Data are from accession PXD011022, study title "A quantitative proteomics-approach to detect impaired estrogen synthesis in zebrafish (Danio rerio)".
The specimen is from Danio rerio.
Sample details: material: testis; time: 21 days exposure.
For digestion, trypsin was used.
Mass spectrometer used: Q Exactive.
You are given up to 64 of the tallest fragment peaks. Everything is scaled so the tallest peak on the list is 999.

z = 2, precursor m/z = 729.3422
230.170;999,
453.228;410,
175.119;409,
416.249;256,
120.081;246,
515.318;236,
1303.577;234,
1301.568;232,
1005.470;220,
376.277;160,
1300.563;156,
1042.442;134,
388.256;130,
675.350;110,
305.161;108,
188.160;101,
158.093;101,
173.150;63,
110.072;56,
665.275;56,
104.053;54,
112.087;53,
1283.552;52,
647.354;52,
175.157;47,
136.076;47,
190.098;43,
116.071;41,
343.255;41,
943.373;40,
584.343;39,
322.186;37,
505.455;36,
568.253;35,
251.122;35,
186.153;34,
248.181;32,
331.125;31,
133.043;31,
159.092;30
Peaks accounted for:
ion	m/z
cleaved tag	230.170
y3	453.228
y1	175.119
b1	416.249
Imm-F	120.081
b2	515.318
b6	1005.470
y8	1042.442
a1	388.256
b3	675.350
y2-17	305.161
y1-17	158.093
y5-17	665.275
Imm-M	104.053
Imm-R-17	112.087
b8	1283.552
a3	647.354
y7	943.373
y2	322.186
y4	568.253
TND internal	331.125
Imm-C(cam)	133.043
Imm-W	159.092
Putative IDs:
#1 (tmt)-WVC(cam)TNDMFR: 99%
Mods: a TMT 6/10/11-plex tag on the N-terminus and carbamidomethylation on C3; Molecular formula: C61[13C]4H97N16[15N]O17S2; Precursor error: -6.6 ppm; Share of listed intensity explained: 73%; Bonds covered: 7 of 8; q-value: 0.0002; Neutral mass: 1456.670 Da